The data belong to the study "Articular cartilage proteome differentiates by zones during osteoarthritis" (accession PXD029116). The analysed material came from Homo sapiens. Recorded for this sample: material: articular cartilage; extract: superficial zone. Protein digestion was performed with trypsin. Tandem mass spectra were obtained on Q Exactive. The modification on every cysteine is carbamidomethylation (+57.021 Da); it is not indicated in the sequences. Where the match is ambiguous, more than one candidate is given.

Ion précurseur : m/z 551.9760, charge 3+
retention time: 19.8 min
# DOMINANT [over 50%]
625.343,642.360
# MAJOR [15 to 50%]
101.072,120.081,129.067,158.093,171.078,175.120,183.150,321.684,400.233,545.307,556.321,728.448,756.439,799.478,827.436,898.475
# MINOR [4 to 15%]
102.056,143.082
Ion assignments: {"175.120": "y1", "545.307": "y4", "642.360": "y5", "321.684": "y5++", "827.436": "y7", "898.475": "y8", "400.233": "b4", "556.321": "b6", "756.439": "b8", "158.093": "y1-NH3", "625.343": "b7-H2O", "728.448": "a8", "129.067": "int AG", "143.082": "int AA", "101.072": "immonium Q", "102.056": "immonium E"}
Best candidate: RAATVGSLAGQPLQER, 0.90
Organism: Homo sapiens
Measured neutral mass: 1652.906 Da
Order not fixed by the main ion series: R1-T4, V5-G6, S7-L8, G10-Q11, L13-E15